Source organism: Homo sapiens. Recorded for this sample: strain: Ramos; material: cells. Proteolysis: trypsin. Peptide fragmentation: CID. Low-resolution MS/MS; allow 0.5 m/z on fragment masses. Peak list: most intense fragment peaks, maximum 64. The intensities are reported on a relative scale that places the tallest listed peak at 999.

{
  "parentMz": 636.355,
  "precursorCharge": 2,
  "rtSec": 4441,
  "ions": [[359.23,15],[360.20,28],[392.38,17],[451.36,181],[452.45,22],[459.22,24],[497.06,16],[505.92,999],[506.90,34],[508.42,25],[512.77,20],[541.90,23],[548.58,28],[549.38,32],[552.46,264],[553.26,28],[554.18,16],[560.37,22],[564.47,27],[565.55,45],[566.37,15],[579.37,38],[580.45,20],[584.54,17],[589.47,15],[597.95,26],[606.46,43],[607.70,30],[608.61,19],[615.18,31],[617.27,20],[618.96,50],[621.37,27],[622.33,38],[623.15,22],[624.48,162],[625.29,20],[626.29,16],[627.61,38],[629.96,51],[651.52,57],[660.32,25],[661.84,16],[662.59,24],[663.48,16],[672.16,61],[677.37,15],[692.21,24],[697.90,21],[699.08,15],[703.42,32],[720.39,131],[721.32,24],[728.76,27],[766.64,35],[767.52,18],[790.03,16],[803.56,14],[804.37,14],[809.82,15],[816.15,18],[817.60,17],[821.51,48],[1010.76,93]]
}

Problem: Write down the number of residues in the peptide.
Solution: It has 8 residues.

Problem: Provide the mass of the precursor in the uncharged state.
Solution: (m/z − 1.00728) × 2 = 1270.695 Da.

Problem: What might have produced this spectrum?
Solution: NFPFDVTK[TMTpro]
Est. probability: 99%

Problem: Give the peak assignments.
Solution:
y6²⁺ 505.92
y2 552.46
y1 451.36
b6 720.39
y6 1010.76
y3 651.52
b7 821.51
y7²⁺ 579.37
y4 766.64
b6-NH3 703.42
b5 621.37
b6 iso1 721.32
y1 iso1 452.45
y4 iso1 767.52

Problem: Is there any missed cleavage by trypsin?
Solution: There are none.

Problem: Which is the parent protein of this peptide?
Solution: RNA-binding protein 12B (RBM12B, Q8IXT5), residues 406 to 413.

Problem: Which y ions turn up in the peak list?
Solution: y1, y2, y3, y4, y6 and y7.